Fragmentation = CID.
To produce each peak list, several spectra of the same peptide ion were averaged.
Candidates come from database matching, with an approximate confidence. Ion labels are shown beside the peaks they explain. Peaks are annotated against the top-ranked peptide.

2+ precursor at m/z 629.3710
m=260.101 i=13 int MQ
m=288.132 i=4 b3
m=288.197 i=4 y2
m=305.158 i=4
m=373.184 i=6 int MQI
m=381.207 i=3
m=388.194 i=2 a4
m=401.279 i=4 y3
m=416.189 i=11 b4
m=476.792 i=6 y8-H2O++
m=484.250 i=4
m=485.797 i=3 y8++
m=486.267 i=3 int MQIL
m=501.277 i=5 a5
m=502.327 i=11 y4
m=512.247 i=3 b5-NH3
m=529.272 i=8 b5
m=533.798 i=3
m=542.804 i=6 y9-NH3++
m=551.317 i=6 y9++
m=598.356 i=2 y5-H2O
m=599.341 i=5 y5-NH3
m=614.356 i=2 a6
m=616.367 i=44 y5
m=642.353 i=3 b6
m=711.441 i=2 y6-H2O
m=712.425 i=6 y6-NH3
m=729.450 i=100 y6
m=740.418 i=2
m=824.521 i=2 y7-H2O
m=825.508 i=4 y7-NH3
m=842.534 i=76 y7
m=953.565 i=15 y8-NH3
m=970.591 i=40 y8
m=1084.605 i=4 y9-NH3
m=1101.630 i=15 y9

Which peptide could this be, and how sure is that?
GVMQILNTIIR
Estimated confidence: 99%
Other contenders: -

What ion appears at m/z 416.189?
The ion observed at m/z 416.189 is b4. It represents the first 4 residues (GVMQ), charge 1+.

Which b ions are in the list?
b3, b4, b5 and b6.